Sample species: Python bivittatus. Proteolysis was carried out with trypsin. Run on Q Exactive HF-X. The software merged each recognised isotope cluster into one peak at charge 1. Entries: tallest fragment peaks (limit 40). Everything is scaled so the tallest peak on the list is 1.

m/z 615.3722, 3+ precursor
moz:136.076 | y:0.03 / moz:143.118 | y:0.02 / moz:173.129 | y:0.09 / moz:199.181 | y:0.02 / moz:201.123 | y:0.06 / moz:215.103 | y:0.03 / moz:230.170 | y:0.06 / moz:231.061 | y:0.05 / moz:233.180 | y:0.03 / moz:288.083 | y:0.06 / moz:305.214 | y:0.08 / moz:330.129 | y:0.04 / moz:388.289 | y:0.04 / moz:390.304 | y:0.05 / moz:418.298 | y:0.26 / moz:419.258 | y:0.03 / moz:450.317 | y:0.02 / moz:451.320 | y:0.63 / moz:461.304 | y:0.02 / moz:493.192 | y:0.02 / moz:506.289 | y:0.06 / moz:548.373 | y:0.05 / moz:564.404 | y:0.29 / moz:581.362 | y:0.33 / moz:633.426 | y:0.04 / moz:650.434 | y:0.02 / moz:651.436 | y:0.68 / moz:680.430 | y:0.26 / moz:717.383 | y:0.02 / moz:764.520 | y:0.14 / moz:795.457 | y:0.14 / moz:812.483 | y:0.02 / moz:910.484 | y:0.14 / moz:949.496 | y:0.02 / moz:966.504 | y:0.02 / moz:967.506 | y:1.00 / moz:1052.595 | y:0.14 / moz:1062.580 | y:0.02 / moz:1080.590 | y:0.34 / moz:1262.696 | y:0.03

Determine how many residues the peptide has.
11 residues in total.

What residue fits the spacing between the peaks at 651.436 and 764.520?
The spacing of 113.084 matches leucine or isoleucine (L/I), whose residue mass is 113.084.

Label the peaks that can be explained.
| m/z | ion |
|---|---|
| 451.32 | y1 +K[TMTpro] |
| 564.40 | y2 +L |
| 651.44 | y3 +S |
| 764.52 | y4 +I |
| 418.30 | b1 +[TMTpro]-I |
| 581.36 | b2 +Y |
| 680.43 | b3 +V |
| 795.46 | b4 +D |
| 910.48 | b5 +D |
| 967.51 | b6 +G |
| 1080.59 | b7 +L |
| 633.43 | y3-18 |
| 949.50 | b6-18 |
| 1062.58 | b7-18 |
| 1262.70 | b9-18 |
| 390.30 | a1 |
| 1052.60 | a7 |
| 173.13 | internal IS-28 |
| 201.12 | internal IS |
| 215.10 | internal VD |
| 231.06 | internal DD |
| 288.08 | internal DDG |
| 330.13 | internal VDD |
| 493.19 | internal YVDD |
| 136.08 | Imm-Y |
| 305.21 | intact tag |

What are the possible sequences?
[TMTpro]-IYVDDGLISLK[TMTpro] (confidence 99%)

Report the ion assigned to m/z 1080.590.
m/z 1080.590 = b7; the first 7 residues (IYVDDGL), charge 1+.